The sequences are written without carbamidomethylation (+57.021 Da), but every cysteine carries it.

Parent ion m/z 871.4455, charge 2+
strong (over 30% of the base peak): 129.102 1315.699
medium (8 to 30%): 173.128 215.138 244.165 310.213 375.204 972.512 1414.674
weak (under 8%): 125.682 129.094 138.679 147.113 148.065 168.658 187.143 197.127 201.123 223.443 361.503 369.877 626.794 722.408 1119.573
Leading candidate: LTISGENYVKFDMPK
Estimated probability: 90%
Mods: none; Theoretical neutral mass: 1740.8757 Da; Matched intensity: 55%; From protein: Uncharacterized protein (NVIE_004690, A0A060HH37); Order not fixed by the main ion series: L1-T2, S4-D12
Explained peaks:
* 129.102 = y1-H2O
* 147.113 = y1
* 187.143 = a2
* 197.127 = b2-H2O
* 215.138 = b2
* 244.165 = y2
* 310.213 = b3-H2O
* 375.204 = y3
* 626.794 = y10-H2O++
* 1414.674 = y12

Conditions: Species: Nitrososphaera viennensis EN76. Conditions of this sample: strain: EN76; material: cells; treatment: copper limitation (TETA chelator); time: 13 days; extract: TRIzol protein extract. Proteins were cut into peptides with trypsin. Acquisition was done on Q Exactive Plus. These are deconvoluted peaks, so an ion of higher charge, the precursor included, can appear at its 1+ m/z.